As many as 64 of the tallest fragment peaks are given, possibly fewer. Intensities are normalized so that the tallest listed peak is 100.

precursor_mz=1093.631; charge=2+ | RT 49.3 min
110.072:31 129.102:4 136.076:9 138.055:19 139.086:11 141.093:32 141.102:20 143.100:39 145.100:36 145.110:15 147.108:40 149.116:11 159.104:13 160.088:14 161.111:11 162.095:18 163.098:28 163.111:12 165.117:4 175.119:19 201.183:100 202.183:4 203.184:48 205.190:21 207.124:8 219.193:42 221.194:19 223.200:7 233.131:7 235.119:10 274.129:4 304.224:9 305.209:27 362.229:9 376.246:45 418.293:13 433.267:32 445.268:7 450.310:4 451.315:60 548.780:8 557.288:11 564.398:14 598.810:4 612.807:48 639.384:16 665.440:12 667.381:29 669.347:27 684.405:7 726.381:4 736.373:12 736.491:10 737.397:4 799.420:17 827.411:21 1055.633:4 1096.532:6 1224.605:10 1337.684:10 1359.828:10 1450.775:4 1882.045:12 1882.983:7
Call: [iTRAQ8plex]-AGPHC[Carbamidomethyl]PTAQLIATLK[iTRAQ8plex]
Certainty: 99%
Also possible: none
Formula: C83[13C]14H164N26[15N]2O26S | Matched intensity: 36% | Cleavages seen: 11 of 14
Fragment ions: y1 451.315, y2 564.398, y3 665.440, y4 736.491, y10 1359.828, b1 376.246, b2 433.267, b4 667.381, b5 827.411, b8 1096.532, b8^2 548.780, b9 1224.605, b9^2 612.807, b10 1337.684, b10^2 669.347, b11 1450.775, a4 639.384, imm(H) 110.072, intact tag 305.209

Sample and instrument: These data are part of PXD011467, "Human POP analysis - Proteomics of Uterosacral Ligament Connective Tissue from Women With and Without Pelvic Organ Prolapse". The sample material stems from Homo sapiens. The sample: material: uterosacral ligament connective tissue. The digesting enzyme was trypsin. Spectra were acquired on Q Exactive.